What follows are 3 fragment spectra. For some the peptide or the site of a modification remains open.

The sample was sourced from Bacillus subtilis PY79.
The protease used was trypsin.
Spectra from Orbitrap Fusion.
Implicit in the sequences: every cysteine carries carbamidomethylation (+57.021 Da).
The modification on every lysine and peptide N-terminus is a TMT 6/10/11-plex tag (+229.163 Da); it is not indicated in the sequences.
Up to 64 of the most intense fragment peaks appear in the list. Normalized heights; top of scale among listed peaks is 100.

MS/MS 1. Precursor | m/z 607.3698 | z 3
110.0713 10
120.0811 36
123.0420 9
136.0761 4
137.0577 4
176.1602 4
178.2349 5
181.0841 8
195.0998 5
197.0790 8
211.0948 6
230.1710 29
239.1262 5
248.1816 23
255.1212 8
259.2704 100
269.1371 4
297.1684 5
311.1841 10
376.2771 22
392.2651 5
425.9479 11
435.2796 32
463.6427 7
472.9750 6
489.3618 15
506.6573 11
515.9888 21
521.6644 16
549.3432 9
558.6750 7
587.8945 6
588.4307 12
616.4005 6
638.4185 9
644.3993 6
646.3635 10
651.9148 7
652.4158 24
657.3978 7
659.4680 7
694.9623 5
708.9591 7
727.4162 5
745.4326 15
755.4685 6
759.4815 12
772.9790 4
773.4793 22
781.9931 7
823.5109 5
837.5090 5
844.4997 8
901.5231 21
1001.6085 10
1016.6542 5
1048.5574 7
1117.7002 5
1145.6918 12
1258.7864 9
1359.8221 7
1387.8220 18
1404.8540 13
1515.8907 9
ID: SVETVVGM(ox)LAVLK
How sure: almost certain
Precursor mass error: -1.0 ppm
Neutral mass: 1819.088 Da
Stretches of unproven order: S1-T4
Labelled peaks:
tag ion 230.1710
y_1+ 376.2771
y_2+ 489.3618
y_3+ 588.4307
b_4+ 646.3635
y_4+ 659.4680
b_5-H2O+ 727.4162
b_5+ 745.4326
b_6+ 844.4997
b_7+ 901.5231
b_8+ 1048.5574
y_11-NH3+ 1387.8220

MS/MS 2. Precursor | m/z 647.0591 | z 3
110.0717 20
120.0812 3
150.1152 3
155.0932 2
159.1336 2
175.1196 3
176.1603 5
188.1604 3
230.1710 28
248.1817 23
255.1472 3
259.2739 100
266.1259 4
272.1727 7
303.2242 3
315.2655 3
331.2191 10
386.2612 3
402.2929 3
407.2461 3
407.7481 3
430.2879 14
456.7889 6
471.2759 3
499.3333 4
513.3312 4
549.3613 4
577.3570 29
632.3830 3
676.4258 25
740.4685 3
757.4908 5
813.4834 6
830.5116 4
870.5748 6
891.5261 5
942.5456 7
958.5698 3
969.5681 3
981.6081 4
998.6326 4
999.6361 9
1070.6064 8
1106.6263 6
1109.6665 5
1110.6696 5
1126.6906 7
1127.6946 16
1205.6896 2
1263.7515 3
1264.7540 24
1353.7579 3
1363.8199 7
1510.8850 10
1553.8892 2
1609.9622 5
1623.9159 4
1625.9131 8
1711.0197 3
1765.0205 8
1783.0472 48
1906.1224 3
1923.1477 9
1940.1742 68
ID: TVFVHQQLQKPR
How sure: almost certain
Precursor mass error: -0.7 ppm
Neutral mass: 1938.155 Da
Stretches of unproven order: Q9-K10
Labelled peaks:
immonium H 110.0717
immonium F 120.0812
y_1+ 175.1196
tag ion 230.1710
y_2-NH3+ 255.1472
y_2+ 272.1727
a_1+ 303.2242
b_1+ 331.2191
a_2+ 402.2929
b_5++ 407.2461
b_2+ 430.2879
b_6++ 471.2759
a_3+ 549.3613
b_3+ 577.3570
y_8++ 632.3830
b_4+ 676.4258
y_4-NH3+ 740.4685
y_4+ 757.4908
b_5+ 813.4834
y_5+ 870.5748
y_6-NH3+ 981.6081
y_6+ 998.6326
y_7-NH3+ 1109.6665
y_7-NH3+ iso1 1110.6696
y_7+ 1126.6906
y_8+ 1263.7515

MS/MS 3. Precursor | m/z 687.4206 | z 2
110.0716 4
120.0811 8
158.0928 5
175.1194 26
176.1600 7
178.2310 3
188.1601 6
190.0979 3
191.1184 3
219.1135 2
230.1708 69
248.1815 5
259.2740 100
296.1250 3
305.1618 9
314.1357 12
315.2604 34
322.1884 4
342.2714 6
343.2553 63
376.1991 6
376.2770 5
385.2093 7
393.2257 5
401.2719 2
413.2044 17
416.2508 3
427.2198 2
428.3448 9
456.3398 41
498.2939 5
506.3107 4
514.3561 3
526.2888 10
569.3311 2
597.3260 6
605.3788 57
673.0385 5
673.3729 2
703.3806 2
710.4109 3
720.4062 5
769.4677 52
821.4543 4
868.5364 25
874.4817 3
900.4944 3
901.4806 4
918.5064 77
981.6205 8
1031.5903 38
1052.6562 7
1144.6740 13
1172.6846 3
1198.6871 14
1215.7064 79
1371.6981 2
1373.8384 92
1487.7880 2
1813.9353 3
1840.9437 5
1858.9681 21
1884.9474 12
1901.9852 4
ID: IIPTDVIAFR
How sure: about even
Could also be: IIPTDVLAFR [about even]
I/L variants: identical fragment masses.
Neutral mass: 1372.827 Da
Labelled peaks, assuming the first:
immonium F 120.0811
y_1-NH3+ 158.0928
y_1+ 175.1194
internal-AF-CO 191.1184
internal-AF 219.1135
tag ion 230.1708
internal-PTD-H2O 296.1250
y_2-NH3+ 305.1618
internal-PTD 314.1357
a_1+ 315.2604
y_2+ 322.1884
b_1+ 343.2553
y_3-NH3+ 376.1991
y_3+ 393.2257
internal-PTDV 413.2044
internal-IPTD 427.2198
a_2+ 428.3448
b_2+ 456.3398
y_4+ 506.3107
internal-PTDVI 526.2888
internal-PTDVIA 597.3260
y_5+ 605.3788
y_6-NH3+ 703.3806
y_6+ 720.4062
b_5+ 769.4677
y_7+ 821.4543
b_6+ 868.5364
y_8-H2O+ 900.4944
y_8-NH3+ 901.4806
y_8+ 918.5064
b_7+ 981.6205
y_9+ 1031.5903
b_8+ 1052.6562
precursor+ 1373.8384